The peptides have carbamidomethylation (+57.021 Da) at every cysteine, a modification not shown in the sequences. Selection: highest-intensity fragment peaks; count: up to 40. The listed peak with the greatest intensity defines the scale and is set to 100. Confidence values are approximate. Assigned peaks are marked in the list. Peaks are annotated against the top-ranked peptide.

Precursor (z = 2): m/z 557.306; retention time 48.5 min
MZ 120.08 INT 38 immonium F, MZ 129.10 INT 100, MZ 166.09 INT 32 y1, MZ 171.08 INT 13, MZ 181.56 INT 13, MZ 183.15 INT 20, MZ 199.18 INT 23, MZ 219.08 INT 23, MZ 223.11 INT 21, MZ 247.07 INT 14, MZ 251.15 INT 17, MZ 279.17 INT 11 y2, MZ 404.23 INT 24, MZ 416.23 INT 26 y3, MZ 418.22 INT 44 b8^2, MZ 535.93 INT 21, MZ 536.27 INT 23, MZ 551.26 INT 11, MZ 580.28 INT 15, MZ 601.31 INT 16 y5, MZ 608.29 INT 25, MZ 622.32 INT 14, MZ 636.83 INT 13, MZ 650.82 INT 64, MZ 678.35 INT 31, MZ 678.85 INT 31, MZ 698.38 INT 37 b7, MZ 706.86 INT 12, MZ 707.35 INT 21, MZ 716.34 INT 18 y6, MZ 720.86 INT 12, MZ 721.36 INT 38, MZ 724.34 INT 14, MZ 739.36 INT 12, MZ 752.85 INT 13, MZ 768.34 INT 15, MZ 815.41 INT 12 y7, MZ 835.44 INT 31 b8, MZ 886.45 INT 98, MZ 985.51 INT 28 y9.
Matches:
  KVAVDGQHLF (confident, 99%)
Chemical formula: C51H80N14O14
Theoretical neutral mass: 1112.5978 Da
Backbone bonds with an ion: 7 of 9
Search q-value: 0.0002
Taxon: Homo sapiens
Residues the ladder does not order: V2-A3, G6-Q7

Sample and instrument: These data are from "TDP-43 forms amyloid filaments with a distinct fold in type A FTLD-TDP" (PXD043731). This one is from Homo sapiens. The digestion used chymotrypsin. These are HCD spectra acquired on Orbitrap Eclipse.